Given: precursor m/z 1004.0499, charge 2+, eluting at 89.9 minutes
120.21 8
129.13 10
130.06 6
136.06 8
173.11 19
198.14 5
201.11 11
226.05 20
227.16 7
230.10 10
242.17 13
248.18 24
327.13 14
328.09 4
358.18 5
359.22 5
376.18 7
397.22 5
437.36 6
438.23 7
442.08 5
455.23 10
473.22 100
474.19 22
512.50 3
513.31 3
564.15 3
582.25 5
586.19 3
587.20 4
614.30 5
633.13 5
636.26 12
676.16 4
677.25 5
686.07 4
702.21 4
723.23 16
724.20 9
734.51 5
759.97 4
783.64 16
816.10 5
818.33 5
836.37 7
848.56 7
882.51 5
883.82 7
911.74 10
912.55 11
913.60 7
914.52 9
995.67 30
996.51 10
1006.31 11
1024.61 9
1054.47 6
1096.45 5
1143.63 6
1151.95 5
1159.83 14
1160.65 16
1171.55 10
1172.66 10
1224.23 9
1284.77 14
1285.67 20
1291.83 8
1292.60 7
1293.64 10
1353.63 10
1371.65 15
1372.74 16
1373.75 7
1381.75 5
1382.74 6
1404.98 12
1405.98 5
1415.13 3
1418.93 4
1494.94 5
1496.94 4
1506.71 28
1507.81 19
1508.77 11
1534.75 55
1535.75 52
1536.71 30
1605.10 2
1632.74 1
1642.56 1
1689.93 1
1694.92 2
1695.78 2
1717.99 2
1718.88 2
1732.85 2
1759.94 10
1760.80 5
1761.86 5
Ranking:
1) ALGAEALERLFLSYPQTK (prob. 85%)
2) AIGAEALERLFLSYPQTK (prob. 15%)
PTMs: none; Chemical formula: C92H147N23O27; Mass error: +0.8 ppm; Intensity explained: 52%; Cleavages seen: 13 of 17; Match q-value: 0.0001; Precursor neutral mass: 2006.085 Da; Order not shown by the fragments: A1-G3, E8-R9, T17-K18
Identified fragments for the leading candidate:
* 248.18 = y(2)
* 376.18 = y(3)
* 473.22 = y(4)
* 636.26 = y(5)
* 723.23 = y(6)
* 836.37 = y(7)
* 1096.45 = y(9)
* 1381.75 = y(11)
* 1494.94 = y(12)
* 783.64 = y(13)++
* 1694.92 = y(14)
* 242.17 = b(3)
* 442.08 = b(5)
* 1024.61 = b(10)
* 1171.55 = b(11)
* 1284.77 = b(12)
* 1371.65 = b(13)
* 1534.75 = b(14)
* 1759.94 = b(16)
* 129.13 = y(1)-H2O
* 230.10 = y(2)-H2O
* 358.18 = y(3)-H2O
* 455.23 = y(4)-H2O
* 818.33 = y(7)-H2O
* 1006.31 = b(10)-H2O
* 1353.63 = b(13)-H2O
* 1143.63 = a(11)
* 1506.71 = a(14)
* 120.21 = immonium F
* 136.06 = immonium Y
* 474.19 = y(4) 13C
* 724.20 = y(6) 13C
* 1382.74 = y(11) 13C
* 1535.75 = b(14) 13C
* 1695.78 = y(14) 13C
* 1760.80 = b(16) 13C

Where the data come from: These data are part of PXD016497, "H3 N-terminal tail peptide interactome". Biological source: Xenopus laevis. Sample conditions: material: egg extract; extract: biotinylated H3.3 N-terminal tail peptide pull-down, streptavidin beads. enzyme=trypsin. Which instrument and fragmentation? Orbitrap Fusion and HCD. Fragment m/z values are accurate only to about 0.5.